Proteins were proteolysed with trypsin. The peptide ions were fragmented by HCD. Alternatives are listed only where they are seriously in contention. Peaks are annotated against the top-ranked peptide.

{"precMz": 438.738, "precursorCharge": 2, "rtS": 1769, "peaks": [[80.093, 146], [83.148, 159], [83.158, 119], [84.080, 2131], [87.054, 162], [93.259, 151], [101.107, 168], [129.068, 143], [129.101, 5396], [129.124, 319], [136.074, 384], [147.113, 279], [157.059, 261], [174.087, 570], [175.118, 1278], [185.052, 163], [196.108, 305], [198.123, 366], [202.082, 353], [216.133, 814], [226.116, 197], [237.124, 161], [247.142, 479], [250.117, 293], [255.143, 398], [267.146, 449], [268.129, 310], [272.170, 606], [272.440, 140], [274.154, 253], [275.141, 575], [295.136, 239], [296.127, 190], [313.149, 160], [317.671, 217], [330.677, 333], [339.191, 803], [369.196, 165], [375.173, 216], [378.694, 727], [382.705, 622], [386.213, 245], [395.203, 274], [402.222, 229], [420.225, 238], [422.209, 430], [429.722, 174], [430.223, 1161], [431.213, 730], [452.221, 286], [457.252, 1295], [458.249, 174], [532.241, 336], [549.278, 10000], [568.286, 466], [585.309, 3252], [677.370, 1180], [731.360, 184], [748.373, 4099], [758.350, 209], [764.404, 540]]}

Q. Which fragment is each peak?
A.
mz,ion
84.080,Imm-K-NH3
87.054,Imm-N
101.107,a1
136.074,Imm-Y
175.118,y1
255.143,y2-NH3
272.170,y2
274.154,b2-H2O
275.141,b2-NH3
386.213,y3
420.225,b3
430.223,prec-NH3^2+
457.252,y4
568.286,y5-NH3
585.309,y5
748.373,y6

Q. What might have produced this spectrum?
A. KYQANPR
Match probability: 99%